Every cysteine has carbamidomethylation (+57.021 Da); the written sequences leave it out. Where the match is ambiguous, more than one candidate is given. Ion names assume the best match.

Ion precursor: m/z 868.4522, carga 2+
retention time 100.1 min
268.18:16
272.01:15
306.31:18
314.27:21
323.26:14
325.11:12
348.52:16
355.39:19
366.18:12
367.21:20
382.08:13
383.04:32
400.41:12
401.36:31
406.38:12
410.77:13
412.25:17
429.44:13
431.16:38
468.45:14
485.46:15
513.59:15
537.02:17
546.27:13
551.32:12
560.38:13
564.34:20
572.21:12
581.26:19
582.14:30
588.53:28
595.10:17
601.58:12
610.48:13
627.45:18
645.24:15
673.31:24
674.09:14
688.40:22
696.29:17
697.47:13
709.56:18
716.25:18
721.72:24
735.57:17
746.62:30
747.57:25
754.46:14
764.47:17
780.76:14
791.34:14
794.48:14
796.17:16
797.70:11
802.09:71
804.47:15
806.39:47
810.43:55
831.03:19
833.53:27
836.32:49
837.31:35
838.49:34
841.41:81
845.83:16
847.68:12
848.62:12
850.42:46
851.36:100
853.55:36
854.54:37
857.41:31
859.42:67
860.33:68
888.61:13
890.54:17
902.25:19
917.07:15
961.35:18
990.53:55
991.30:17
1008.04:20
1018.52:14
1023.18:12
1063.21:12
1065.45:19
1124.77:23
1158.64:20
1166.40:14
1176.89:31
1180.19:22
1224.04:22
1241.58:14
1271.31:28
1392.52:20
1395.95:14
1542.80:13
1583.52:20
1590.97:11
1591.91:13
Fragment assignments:
y3 +SYR(+6) 431.16
y4 +E 560.38
y5 +I 673.31
y8 +IGF 990.53
b3 +GPI 268.18
b4 +V 367.21
b13 1392.52
b8-H2O 841.41
b11-H2O 1158.64
Interpretation: GPIVESYIGFIESYR(+6)
Conf.: 99%
Modified residues: a heavy SILAC label on R15
Formula: C75[13C]6H120N18O24
Precursor error: -1.5 ppm
Backbone bonds with an ion: 7 of 14
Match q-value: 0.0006
Observed mass: 1734.890 Da

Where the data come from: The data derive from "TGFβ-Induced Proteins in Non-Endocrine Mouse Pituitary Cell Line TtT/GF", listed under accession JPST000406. Sample origin: Mus musculus. Sample conditions: strain: TtT/GF; material: cultured cells; silac mix: vehicle (light) and TGFβ (heavy); fraction: fraction 4. Digestion protease: trypsin. Run on LTQ Orbitrap. Fragment tolerance: 0.5 m/z.